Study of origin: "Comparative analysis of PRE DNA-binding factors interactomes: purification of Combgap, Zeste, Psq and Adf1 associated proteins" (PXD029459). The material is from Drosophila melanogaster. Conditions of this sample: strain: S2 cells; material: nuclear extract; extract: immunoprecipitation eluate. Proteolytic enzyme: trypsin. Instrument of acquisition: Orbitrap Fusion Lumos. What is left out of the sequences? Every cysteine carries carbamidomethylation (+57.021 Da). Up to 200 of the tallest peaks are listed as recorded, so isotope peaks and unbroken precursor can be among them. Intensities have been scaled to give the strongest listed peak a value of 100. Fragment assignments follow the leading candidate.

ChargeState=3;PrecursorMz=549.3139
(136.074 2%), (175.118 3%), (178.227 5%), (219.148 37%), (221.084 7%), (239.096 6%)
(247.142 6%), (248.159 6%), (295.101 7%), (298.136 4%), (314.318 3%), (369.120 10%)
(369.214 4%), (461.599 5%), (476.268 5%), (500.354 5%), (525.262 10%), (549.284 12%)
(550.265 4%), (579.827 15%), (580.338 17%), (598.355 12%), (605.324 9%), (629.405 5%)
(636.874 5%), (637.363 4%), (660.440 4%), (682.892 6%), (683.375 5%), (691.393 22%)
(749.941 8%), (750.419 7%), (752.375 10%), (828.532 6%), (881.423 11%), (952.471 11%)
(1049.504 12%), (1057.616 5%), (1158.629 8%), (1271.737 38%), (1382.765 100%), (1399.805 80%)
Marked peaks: 175.12 = y1, 219.15 = a2, 247.14 = b2, 500.35 = y4, 579.83 = y10²⁺, 629.41 = y5, 691.39 = y12-H2O²⁺, 749.94 = y13²⁺, 828.53 = y7, 1057.62 = y9, 1158.63 = y10, 1271.74 = y11, 1382.77 = y12-NH3, 1399.81 = y12
Call: FVQLTNDKAELVIR 0.99
Modifications: none
Elemental formula: C74H124N20O22
Error: -0.0 ppm
Intensity explained: 63%
Bonds covered: 9 of 13
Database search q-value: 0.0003
Taxon: Drosophila melanogaster
Measured neutral mass: 1644.920 Da